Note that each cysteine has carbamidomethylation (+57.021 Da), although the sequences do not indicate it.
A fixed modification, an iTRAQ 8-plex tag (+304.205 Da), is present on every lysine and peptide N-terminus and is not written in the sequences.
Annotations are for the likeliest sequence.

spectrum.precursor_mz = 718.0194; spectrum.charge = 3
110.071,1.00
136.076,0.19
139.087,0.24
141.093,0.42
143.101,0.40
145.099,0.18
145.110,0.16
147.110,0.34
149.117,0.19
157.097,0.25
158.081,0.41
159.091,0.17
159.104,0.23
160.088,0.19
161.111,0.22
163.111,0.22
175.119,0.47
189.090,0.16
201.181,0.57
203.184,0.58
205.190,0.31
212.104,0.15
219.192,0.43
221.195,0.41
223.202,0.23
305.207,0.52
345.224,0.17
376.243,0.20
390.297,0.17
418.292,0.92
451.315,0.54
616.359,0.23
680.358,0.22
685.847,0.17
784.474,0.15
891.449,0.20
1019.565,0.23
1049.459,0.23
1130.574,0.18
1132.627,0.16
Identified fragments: imm(H) 110.071; imm(Y) 136.076; y1 175.119; y3 345.224; a1 390.297; b1 418.292; b3-CH4SO 616.359; b3 680.358; b5 891.449; y9 1049.459
Best candidate: IM(ox)DPNIVGSEH(ox)YDVAR (outside chance)

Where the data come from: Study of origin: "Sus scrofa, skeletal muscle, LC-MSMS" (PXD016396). The sample is from Sus scrofa domesticus. Conditions of this sample: run type: fraction series; strain: Duroc x Landrace x Large White crossbred; material: longissimus dorsi skeletal muscle; multiplexed diets: control (1.31% lysine), lysine deficiency (0.83% lysine), lysine rescue, pooled reference; fraction: 10. The sample was digested using trypsin. Spectra were acquired by HCD fragmentation; the instrument was Orbitrap Fusion.